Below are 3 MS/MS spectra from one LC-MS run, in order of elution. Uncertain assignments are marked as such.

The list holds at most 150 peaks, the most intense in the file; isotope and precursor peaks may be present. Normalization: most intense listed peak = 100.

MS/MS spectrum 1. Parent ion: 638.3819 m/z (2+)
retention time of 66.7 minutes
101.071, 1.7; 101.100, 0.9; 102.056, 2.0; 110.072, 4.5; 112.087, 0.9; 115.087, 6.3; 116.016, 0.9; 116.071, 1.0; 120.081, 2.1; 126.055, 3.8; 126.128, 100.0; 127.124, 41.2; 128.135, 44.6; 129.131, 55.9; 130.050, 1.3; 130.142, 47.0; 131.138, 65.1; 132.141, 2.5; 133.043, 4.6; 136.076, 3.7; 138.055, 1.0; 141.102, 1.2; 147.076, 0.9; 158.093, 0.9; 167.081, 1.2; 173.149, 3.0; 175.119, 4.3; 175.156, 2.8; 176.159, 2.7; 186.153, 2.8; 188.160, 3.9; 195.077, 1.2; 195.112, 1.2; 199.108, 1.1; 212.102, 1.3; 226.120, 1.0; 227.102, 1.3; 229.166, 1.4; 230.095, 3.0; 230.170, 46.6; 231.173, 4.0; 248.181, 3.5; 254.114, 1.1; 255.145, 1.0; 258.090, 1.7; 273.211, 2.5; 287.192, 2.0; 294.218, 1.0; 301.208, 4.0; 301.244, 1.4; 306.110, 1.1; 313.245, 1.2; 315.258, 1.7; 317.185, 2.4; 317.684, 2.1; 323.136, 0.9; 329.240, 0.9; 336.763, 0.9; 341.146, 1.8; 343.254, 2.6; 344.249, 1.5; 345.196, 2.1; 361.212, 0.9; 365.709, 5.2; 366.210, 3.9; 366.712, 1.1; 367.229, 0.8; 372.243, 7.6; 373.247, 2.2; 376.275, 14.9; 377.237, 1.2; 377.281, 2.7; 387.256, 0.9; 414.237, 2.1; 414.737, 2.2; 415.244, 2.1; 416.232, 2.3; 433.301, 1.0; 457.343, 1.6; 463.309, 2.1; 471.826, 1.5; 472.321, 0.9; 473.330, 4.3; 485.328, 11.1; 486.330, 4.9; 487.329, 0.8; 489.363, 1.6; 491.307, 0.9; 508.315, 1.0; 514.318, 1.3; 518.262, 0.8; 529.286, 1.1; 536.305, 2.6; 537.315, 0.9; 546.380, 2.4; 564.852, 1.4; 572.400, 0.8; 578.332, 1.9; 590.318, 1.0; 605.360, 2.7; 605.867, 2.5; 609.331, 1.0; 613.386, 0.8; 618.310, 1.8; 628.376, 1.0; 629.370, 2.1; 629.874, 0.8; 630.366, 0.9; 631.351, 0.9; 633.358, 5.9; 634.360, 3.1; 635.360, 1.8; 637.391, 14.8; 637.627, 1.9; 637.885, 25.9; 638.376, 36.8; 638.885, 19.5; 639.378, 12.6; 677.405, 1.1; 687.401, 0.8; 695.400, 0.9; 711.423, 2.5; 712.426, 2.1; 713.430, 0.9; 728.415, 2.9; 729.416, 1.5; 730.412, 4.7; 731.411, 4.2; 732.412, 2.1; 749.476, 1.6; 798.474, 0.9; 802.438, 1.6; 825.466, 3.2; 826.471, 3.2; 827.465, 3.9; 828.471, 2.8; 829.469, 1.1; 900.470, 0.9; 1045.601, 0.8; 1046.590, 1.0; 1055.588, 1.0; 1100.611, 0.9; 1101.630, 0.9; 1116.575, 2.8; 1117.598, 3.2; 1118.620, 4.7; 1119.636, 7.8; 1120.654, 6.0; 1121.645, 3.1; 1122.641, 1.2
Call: unknown

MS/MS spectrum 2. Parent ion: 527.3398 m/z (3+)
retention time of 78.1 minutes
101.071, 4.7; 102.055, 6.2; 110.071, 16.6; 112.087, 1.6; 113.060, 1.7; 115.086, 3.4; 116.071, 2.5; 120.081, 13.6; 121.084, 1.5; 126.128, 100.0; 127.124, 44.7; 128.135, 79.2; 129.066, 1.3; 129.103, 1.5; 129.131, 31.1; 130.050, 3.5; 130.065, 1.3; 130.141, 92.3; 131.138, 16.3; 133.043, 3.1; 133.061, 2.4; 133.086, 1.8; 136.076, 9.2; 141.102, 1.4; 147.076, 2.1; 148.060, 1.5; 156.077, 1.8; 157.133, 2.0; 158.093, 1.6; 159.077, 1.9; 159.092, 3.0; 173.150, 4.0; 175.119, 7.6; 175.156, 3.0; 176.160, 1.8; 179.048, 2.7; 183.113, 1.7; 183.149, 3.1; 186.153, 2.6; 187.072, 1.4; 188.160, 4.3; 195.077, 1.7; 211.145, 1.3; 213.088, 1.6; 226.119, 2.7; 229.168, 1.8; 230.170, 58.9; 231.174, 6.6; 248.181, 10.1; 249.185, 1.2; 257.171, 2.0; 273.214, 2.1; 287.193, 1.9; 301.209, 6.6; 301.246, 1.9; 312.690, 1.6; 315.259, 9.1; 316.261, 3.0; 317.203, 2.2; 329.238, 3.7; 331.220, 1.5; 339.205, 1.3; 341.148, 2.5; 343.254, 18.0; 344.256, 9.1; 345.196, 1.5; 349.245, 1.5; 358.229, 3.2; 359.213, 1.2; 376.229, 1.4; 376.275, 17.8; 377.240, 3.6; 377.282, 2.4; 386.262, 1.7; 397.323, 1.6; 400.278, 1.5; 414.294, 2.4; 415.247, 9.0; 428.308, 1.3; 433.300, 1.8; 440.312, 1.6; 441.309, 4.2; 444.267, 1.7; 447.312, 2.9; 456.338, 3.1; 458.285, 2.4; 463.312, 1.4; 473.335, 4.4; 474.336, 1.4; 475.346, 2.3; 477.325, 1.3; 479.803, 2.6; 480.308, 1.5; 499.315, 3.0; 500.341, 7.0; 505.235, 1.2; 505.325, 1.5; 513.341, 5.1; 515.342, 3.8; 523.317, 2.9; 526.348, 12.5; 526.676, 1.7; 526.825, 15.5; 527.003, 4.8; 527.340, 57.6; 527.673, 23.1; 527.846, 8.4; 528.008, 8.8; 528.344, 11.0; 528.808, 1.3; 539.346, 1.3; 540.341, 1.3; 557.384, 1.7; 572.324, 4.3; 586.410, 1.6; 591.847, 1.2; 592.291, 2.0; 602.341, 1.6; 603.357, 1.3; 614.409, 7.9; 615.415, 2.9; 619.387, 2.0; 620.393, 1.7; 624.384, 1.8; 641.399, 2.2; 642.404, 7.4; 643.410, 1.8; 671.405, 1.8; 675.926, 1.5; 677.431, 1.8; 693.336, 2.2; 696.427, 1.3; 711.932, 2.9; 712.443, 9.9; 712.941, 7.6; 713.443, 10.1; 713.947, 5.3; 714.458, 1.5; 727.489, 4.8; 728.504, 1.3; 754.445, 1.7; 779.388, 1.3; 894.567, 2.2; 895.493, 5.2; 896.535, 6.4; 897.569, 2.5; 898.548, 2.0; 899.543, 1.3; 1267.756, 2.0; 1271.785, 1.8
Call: [TMT6plex]-IK[TMT6plex]EEFVK[TMT6plex]
ID confidence: speculative, 30%
Next best: [TMT6plex]-LK[TMT6plex]EEFVK[TMT6plex] - speculative, 30%
Mass alone cannot separate the I and L versions.
Peaks accounted for for the leading candidate: 102.055 [immonium E], 120.081 [immonium F], 121.084 [immonium F iso1], 126.128 [reporter ion], 127.124 [reporter ion], 128.135 [reporter ion], 129.131 [reporter ion], 130.141 [reporter ion], 131.138 [reporter ion], 230.170 [tag ion], 231.174 [tag ion iso1], 315.259 [a1], 316.261 [a1 iso1], 343.254 [b1], 344.256 [b1 iso1], 376.229 [y4^2], 376.275 [y1], 377.282 [y1 iso1], 475.346 [y2], 479.803 [b4^2], 480.308 [b4^2 iso1], 527.340 [prec^3], 527.673 [prec^3 iso1], 528.008 [prec^3 iso2], 528.344 [prec^3 iso3], 619.387 [y6^2]

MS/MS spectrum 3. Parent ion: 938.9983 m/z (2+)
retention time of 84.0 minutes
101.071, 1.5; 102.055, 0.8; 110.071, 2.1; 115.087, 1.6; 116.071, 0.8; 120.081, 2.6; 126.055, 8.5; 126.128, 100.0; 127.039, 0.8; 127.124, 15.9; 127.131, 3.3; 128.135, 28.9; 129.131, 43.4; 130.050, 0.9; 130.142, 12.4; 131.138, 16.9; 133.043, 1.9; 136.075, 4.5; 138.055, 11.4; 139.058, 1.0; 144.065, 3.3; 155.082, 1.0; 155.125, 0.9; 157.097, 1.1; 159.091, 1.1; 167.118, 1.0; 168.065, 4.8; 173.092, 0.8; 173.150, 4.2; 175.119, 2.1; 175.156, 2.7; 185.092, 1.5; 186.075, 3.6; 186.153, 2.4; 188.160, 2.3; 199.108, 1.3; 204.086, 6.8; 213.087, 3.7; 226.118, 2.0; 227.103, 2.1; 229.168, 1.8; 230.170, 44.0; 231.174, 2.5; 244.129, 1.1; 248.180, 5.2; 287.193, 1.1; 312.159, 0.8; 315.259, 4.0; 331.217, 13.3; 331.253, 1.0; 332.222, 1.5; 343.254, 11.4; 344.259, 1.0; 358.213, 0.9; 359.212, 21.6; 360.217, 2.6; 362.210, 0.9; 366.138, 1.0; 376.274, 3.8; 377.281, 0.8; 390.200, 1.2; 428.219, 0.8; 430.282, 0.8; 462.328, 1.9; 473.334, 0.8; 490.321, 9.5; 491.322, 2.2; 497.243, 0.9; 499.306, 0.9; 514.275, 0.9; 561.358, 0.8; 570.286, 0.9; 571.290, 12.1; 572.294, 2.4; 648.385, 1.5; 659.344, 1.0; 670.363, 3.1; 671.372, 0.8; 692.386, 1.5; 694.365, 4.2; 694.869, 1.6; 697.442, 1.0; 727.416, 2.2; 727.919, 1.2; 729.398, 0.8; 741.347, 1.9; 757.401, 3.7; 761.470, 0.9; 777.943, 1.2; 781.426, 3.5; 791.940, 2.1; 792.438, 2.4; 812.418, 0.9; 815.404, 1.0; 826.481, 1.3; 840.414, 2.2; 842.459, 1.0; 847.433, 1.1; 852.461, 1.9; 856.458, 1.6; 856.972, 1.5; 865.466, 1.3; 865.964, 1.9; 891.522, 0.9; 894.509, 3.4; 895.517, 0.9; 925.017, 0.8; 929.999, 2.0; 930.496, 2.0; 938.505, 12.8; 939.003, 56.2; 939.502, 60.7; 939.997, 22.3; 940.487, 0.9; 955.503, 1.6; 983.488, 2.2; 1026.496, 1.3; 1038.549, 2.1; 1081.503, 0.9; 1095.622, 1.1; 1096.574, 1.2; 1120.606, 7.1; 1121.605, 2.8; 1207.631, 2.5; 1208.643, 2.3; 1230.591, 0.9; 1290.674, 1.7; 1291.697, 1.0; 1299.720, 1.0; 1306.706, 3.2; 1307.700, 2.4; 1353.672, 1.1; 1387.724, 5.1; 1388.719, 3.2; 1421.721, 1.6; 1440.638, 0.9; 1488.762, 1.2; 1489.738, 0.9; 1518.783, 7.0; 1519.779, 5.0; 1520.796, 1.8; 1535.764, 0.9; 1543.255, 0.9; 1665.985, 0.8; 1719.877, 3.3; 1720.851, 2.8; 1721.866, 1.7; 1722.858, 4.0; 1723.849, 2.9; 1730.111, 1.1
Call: [TMT6plex]-EPDVSPEIK[TMT6plex]EEF
ID confidence: tentative, 50%
Next best: [TMT6plex]-EPDVSPELK[TMT6plex]EEF - tentative, 50%
Mass alone cannot separate the I and L versions.
Peaks accounted for for the leading candidate: 102.055 [immonium E], 120.081 [immonium F], 126.128 [reporter ion], 127.124 [reporter ion], 127.131 [reporter ion], 128.135 [reporter ion], 129.131 [reporter ion], 130.142 [reporter ion], 131.138 [reporter ion], 230.170 [tag ion], 231.174 [tag ion iso1], 331.217 [a1], 332.222 [a1 iso1], 359.212 [b1], 360.217 [b1 iso1], 571.290 [b3], 572.294 [b3 iso1], 670.363 [b4], 671.372 [b4 iso1], 697.442 [internal PEIK[TMT6plex]], 727.416 [b9^2], 727.919 [b9^2 iso1], 781.426 [y4], 791.940 [b10^2], 792.438 [b10^2 iso1], 826.481 [internal PEIK[TMT6plex]E], 856.458 [b11^2], 894.509 [y5], 895.517 [y5 iso1], 929.999 [prec-H2O^2], 930.496 [prec-H2O^2 iso1], 939.003 [prec^2], 939.502 [prec^2 iso1], 939.997 [prec^2 iso2], 983.488 [b7], 1096.574 [b8], 1120.606 [y7], 1121.605 [y7 iso1], 1207.631 [y8], 1208.643 [y8 iso1], 1306.706 [y9], 1307.700 [y9 iso1], 1421.721 [y10], 1518.783 [y11], 1519.779 [y11 iso1]

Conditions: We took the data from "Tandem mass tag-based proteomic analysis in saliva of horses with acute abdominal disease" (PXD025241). Sample organism: Equus caballus. Sample conditions: material: saliva; mixed conditions: acute abdominal disease and healthy horses with pooled internal standard. Proteins were cut into peptides with trypsin. Instrument | Q Exactive Plus.